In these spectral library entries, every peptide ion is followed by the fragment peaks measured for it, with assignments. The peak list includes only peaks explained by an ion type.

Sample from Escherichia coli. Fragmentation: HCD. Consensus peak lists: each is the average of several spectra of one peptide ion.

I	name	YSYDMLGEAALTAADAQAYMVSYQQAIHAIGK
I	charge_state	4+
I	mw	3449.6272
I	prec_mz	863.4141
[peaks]
101.072 [0.105] (immonium Q),
102.056 [0.074] (immonium E),
104.053 [0.157] (immonium M),
129.103 [0.138] (y1-18),
136.076 [1.000] (immonium Y),
143.082 [0.075] (int. AA),
145.098 [0.121] (int. TA-28),
147.113 [0.127] (y1),
173.092 [0.185] (int. TA),
197.129 [0.219] (int. LT-18),
204.135 [0.359] (y2),
215.139 [0.077] (int. LT),
223.108 [0.342] (a2),
235.108 [0.090] (int. AY),
244.129 [0.067] (int. TAA),
251.103 [0.251] (b2),
271.140 [0.083] (int. AQA),
279.098 [0.079] (int. YD),
300.156 [0.083] (int. LGE),
315.130 [0.114] (int. DAQ),
317.219 [0.176] (y3),
359.156 [0.092] (int. TAAD),
363.167 [0.071] (int. QAY),
366.128 [0.114] (int. SYD),
388.256 [0.198] (y4),
410.138 [0.070] (int. YDM),
525.317 [0.408] (y5),
529.194 [0.123] (b4),
638.399 [0.114] (y6),
660.235 [0.080] (b5),
709.437 [0.141] (y7),
773.319 [0.112] (b6),
804.914 [0.093] (y14^2),
837.496 [0.119] (y8),
840.433 [0.102] (y15^2),
939.982 [0.074] (y17^2),
948.534 [0.087] (y9-17),
959.383 [0.157] (b8),
965.553 [0.137] (y9),
997.494 [0.091] (y18^2),
1030.418 [0.173] (b9),
1033.014 [0.121] (y19^2),
1068.533 [0.093] (y20^2),
1083.447 [0.092] (b10-18),
1101.457 [0.185] (b10),
1111.590 [0.067] (y10-17),
1119.057 [0.088] (y21^2),
1128.616 [0.183] (y10),
1215.649 [0.629] (y11),
1314.718 [0.296] (y12),
1445.758 [0.246] (y13),
1608.820 [0.179] (y14),
1679.854 [0.113] (y15)
ID confidence: almost certain, 99%